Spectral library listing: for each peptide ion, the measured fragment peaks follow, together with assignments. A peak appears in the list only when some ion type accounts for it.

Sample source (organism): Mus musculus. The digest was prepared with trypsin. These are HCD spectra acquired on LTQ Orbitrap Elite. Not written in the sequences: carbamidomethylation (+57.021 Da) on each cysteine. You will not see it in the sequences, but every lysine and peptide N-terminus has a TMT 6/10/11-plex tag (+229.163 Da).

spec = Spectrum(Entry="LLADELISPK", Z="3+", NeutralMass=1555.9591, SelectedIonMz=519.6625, msms=[(102.054, 5, "immonium E"), (201.123, 4, "internal IS"), (230.170, 24, "cleaved tag"), (237.168, 33, "y2++"), (245.077, 3, "internal DE"), (280.684, 4, "y3++"), (315.259, 6, "a1"), (343.253, 16, "b1"), (376.275, 54, "y1"), (456.337, 18, "b2"), (473.328, 68, "y2"), (527.374, 11, "b3"), (542.350, 4, "y3-H2O"), (560.360, 37, "y3"), (642.402, 68, "b4"), (673.445, 8, "y4"), (743.449, 18, "a5"), (771.445, 100, "b5"), (856.534, 7, "a6"), (884.528, 28, "b6")])
Posterior probability: 99%